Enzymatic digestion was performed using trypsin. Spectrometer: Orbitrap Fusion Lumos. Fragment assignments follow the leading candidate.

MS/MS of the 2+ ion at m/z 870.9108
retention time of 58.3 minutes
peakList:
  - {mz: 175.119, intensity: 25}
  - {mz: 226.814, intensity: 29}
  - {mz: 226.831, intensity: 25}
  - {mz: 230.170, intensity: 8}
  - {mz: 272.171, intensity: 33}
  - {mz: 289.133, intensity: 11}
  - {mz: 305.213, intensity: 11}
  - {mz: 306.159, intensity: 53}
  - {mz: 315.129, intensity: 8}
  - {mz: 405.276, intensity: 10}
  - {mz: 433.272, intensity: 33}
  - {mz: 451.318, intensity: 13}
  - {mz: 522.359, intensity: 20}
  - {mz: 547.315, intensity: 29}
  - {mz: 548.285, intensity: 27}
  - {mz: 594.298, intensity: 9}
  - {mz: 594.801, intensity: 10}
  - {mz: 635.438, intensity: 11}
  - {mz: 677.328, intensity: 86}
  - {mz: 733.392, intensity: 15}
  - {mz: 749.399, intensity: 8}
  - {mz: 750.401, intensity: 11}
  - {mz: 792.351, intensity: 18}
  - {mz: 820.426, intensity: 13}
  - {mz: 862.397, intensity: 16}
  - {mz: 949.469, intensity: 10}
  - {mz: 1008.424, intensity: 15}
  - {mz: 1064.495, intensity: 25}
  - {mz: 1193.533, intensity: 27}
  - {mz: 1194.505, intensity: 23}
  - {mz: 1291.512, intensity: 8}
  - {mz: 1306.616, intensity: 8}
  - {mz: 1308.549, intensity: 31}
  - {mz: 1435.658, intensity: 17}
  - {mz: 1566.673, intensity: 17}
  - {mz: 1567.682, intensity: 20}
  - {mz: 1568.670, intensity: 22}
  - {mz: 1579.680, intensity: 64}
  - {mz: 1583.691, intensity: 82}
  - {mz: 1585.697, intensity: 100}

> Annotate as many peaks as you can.
y5	677.328
y2	306.159
b1	433.272
y10	1308.549
b2	547.315
b7	1193.533
y4	548.285
b6	1064.495
y1	175.119
y9	1194.505
y6	792.351
b9	1435.658
parent-17^2	862.397
y8	1008.424
b3	733.392
b4	820.426
y2-17	289.133
whole tag	305.213
a1	405.276
b5	949.469
y10-17	1291.512
b8	1306.616

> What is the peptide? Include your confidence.
[TMTpro]-QNWSEDEIEMR
Certainty: almost certain, 99%

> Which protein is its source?
Dephospho-CoA kinase (coaE, Q6MIK8), residues 146 to 156.

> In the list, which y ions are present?
y1, y2, y4, y5, y6, y8, y9 and y10.

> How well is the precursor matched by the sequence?
The computed m/z is 870.9127; the error is therefore -2.2 ppm.

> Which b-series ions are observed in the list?
b1, b2, b3, b4, b5, b6, b7, b8 and b9.